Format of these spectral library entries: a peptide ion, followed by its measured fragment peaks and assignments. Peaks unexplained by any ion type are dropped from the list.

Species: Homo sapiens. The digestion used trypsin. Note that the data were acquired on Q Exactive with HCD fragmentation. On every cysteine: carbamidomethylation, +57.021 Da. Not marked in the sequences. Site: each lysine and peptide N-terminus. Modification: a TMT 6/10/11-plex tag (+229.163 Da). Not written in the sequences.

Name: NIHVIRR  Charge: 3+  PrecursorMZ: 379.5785
{157.108, 6} (y1-H2O)
{158.092, 7} (y1-NH3)
{175.119, 76} (y1)
{209.140, 9} (HV-CO internal)
{230.170, 81} (cleaved tag)
{237.134, 3} (HV internal)
{251.150, 3} (IH internal)
{270.192, 4} (IR internal)
{272.190, 3} (y4 2+)
{297.681, 26} (b3 2+)
{314.193, 9} (y2-NH3)
{316.217, 13} (a1)
{331.218, 9} (y2)
{332.206, 9} (y5-NH3 2+)
{340.718, 8} (y5 2+)
{344.213, 100} (b1)
{373.902, 14} (prec-NH3 3+)
{397.260, 4} (y6 2+)
{427.277, 29} (y3-NH3)
{429.302, 48} (a2)
{444.303, 8} (y3)
{457.297, 81} (b2)
{526.345, 33} (y4-NH3)
{543.374, 11} (y4)
{566.359, 8} (a3)
{594.356, 24} (b3)
{663.403, 9} (y5-NH3)
{693.420, 3} (b4)
Confidence: 0.99

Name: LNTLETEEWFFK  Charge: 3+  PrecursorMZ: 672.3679
{120.081, 22} (Imm-F)
{159.092, 89} (Imm-W)
{203.103, 7} (ET-CO internal)
{213.087, 11} (ET-H2O internal)
{230.170, 36} (cleaved tag)
{231.097, 11} (ET internal)
{241.082, 5} (EE-H2O internal)
{259.092, 5} (EE internal)
{315.259, 7} (a1)
{342.129, 4} (ETE-H2O internal)
{343.254, 12} (b1)
{359.248, 2} (y1-NH3)
{360.141, 4} (ETE internal)
{376.276, 62} (y1)
{429.302, 2} (a2)
{457.297, 18} (b2)
{523.344, 100} (y2)
{530.350, 11} (a3)
{540.334, 8} (b3-H2O)
{558.345, 50} (b3)
{653.418, 4} (b4-H2O)
{670.413, 54} (y3)
{772.478, 6} (a5)
{800.471, 43} (b5)
{856.492, 14} (y4)
{873.524, 2} (a6)
{883.509, 17} (b6-H2O)
{901.519, 15} (b6)
{985.538, 4} (y5)
{1002.569, 6} (a7)
{1012.549, 5} (b7-H2O)
{1030.561, 21} (b7)
{1131.606, 6} (a8)
{1159.604, 31} (b8)
Confidence: 0.99

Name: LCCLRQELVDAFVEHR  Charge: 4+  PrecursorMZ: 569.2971
{120.081, 62} (Imm-F)
{157.108, 3} (y1-H2O)
{158.092, 6} (y1-NH3)
{175.119, 39} (y1)
{215.103, 3} (VD internal)
{230.170, 23} (cleaved tag)
{249.098, 10} (EH-H2O internal)
{258.108, 3} (QE internal)
{267.109, 7} (EH internal)
{270.648, 4} (y4 2+)
{294.167, 4} (y2-H2O)
{295.152, 10} (y2-NH3)
{312.178, 53} (y2)
{315.259, 5} (a1)
{343.255, 8} (b1)
{423.210, 6} (y3-H2O)
{424.193, 4} (y3-NH3)
{441.221, 37} (y3)
{466.754, 18} (b5 2+)
{503.285, 6} (b2)
{522.275, 3} (y4-H2O)
{530.784, 10} (b6 2+)
{540.289, 43} (y4)
{586.792, 4} (b7-NH3 2+)
{595.305, 81} (b7 2+)
{651.847, 29} (b8 2+)
{663.318, 6} (b3)
{687.356, 15} (y5)
{701.380, 10} (b9 2+)
{758.393, 14} (y6)
{758.895, 100} (b10 2+)
{776.400, 5} (b4)
{794.413, 15} (b11 2+)
{873.420, 11} (y7)
{915.474, 5} (b5-NH3)
{1043.532, 3} (b6-NH3)
{1172.578, 3} (b7-NH3)
Confidence: 0.99

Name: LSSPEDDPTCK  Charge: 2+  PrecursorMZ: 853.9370
{230.170, 60} (cleaved tag)
{315.258, 6} (a1)
{343.254, 26} (b1)
{376.276, 5} (y1)
{430.286, 18} (b2)
{489.323, 7} (a3)
{517.317, 10} (b3)
{734.407, 100} (y4)
{849.434, 9} (y5)
{858.442, 10} (b6)
{973.466, 44} (b7)
Confidence: 0.99